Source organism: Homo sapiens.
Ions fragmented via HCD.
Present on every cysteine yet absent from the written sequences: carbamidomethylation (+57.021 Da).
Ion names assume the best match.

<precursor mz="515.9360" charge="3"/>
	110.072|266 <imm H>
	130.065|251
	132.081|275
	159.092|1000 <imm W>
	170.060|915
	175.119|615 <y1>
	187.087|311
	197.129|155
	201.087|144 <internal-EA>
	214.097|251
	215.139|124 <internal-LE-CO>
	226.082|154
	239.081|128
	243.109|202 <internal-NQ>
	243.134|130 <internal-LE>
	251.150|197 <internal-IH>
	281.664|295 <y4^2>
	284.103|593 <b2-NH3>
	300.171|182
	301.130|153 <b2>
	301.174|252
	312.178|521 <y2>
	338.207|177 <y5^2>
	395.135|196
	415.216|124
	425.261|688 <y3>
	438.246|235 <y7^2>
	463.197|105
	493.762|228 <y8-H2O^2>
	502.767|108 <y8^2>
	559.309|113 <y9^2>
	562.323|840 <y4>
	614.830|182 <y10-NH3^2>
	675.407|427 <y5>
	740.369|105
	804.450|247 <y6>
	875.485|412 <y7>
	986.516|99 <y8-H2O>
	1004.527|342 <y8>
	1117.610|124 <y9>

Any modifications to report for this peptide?
No reportable modification.

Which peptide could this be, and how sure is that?
WNQLEAEIHLHR (0.99)

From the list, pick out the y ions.
y1, y2, y3, y4, y5, y6, y7, y8 and y9.

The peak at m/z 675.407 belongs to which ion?
mz=675.407; ion=y5; description=the last 5 residues (IHLHR), charge 1+